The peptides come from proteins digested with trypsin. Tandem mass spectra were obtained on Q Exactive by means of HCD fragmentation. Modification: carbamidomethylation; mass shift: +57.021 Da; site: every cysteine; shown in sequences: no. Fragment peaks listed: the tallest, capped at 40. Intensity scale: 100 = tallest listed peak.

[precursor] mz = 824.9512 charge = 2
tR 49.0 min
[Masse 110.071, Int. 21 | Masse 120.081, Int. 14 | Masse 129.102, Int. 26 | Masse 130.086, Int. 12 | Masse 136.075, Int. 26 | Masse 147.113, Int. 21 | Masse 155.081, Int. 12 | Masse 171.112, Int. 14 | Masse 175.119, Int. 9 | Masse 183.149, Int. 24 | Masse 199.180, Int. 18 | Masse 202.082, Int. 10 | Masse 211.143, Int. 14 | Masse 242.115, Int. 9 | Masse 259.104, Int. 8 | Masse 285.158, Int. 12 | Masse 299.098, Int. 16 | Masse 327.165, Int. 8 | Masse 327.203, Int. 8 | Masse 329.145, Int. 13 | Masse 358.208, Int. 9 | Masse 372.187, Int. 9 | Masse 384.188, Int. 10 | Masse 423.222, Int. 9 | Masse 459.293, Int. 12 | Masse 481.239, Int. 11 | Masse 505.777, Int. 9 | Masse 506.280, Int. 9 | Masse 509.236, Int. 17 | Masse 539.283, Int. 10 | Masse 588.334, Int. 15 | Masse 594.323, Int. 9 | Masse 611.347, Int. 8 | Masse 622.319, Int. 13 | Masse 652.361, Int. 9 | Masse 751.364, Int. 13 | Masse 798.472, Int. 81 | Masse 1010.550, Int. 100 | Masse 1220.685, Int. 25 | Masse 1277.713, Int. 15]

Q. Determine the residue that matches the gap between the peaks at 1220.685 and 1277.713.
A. The match is glycine (G): gap 57.028, residue mass 57.021.

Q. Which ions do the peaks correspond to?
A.
- y1, 147.113
- y4, 459.293
- y5, 588.334
- y7, 798.472
- y9, 1010.550
- y9^2+, 505.777
- y11, 1220.685
- y12, 1277.713
- b2, 171.112
- b3, 285.158
- b4, 372.187
- y1-H2O, 129.102
- y1-NH3, 130.086
- b6-NH3, 509.236
- b7-NH3, 622.319
- int. GP, 155.081
- int. PL-CO, 183.149
- int. NS, 202.082
- int. PL, 211.143
- int. SGP, 242.115
- int. GNS, 259.104
- int. EQA, 329.145
- int. PLPD, 423.222
- int. PIEQA, 539.283
- int. PIEQAI, 652.361
- y9^2+ 13C, 506.280

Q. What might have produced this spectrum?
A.
  IGNSGPLPDPIEQAIK, probability 99%

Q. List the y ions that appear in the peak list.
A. y1, y4, y5, y7, y9, y11 and y12.

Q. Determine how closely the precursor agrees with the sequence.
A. The theoretical value, m/z 824.9489, yields a relative error of +2.8 ppm.

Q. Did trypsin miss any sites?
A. Missed sites: 0.